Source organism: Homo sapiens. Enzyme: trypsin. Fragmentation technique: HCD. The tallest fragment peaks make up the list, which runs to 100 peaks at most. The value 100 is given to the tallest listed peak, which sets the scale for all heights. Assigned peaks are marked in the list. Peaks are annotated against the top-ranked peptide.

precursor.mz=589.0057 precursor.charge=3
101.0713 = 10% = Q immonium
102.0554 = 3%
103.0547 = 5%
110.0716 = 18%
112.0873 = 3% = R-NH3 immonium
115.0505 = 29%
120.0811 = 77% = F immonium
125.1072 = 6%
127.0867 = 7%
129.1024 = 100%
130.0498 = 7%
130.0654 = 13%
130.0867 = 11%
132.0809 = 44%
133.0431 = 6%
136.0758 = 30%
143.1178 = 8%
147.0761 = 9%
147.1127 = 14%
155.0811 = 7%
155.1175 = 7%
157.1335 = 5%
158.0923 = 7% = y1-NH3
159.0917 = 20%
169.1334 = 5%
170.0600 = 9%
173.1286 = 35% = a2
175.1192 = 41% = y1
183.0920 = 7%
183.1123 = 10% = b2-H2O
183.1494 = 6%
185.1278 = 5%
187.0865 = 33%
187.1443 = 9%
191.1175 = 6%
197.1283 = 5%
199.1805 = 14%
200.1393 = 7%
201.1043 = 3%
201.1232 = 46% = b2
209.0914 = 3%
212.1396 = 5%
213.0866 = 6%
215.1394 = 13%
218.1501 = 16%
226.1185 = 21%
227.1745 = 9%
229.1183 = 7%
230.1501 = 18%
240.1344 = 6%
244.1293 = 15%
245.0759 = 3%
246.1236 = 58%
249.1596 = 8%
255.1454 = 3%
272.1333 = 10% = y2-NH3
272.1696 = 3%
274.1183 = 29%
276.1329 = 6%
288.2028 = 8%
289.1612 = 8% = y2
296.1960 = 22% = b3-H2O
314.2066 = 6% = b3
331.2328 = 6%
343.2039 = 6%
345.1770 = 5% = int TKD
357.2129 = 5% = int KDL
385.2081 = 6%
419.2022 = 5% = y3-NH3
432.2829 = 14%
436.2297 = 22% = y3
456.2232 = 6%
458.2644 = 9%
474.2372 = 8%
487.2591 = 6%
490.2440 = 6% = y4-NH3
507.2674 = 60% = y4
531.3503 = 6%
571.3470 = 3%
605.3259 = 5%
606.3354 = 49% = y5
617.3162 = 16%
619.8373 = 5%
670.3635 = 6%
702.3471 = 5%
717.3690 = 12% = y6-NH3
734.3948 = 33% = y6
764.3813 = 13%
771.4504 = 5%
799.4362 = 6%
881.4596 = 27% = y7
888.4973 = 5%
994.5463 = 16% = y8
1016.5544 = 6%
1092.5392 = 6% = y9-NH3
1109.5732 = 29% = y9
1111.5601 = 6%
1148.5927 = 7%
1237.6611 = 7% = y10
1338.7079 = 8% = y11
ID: LSIITKDLFQVAFNR
ID confidence: 0.99
Modifications: none
Molecular formula: C82H133N21O22
Precursor error: +1.1 ppm
Bond coverage: 13 of 14
Protein's organism: Homo sapiens
Residues whose order the peaks leave open: L1-S2
Likely co-fragmented peptide: SWVDKMQEDLVTLAK [z=3] - y1 147.1127, y2 218.1501, b2 274.1183, y3 331.2328, y4 432.2829, y5 531.3503, y8 888.4973, y9 1016.5544